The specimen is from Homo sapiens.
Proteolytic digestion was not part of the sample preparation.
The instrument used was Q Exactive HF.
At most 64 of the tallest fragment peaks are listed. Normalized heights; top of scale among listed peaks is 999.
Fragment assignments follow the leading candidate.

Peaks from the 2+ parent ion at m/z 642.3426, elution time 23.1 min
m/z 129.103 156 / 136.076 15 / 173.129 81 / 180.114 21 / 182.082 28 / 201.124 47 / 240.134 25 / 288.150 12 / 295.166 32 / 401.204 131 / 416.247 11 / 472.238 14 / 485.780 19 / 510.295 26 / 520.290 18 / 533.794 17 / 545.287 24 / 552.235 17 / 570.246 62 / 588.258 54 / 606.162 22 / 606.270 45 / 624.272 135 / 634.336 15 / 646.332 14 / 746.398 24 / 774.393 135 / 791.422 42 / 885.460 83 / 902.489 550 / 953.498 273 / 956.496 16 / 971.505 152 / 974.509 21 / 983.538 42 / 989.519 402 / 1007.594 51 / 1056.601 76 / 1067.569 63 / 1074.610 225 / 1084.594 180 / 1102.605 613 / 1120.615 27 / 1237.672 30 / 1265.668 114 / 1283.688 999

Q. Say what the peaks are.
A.
mz,ion
182.08,y1
295.17,y2
510.30,y4
288.15,b2
416.25,b3
545.29,b4
646.33,b5
774.39,b6
902.49,b7
989.52,b8
1102.61,b9
885.46,b7-NH3
971.51,b8-H2O
1084.59,b9-H2O
746.40,a6
1074.61,a9
1283.69,precursor
173.13,SI-CO internal
201.12,SI internal
136.08,imm. Y

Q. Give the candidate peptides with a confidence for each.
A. RMKETQKSIY (99%)

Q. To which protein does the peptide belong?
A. Heat shock protein HSP 90-beta (HSP90AB1, P08238), residues 475 to 484.

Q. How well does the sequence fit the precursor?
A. We calculate m/z 642.3425, so the error is +0.2 ppm.

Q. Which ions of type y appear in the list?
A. y1, y2 and y4.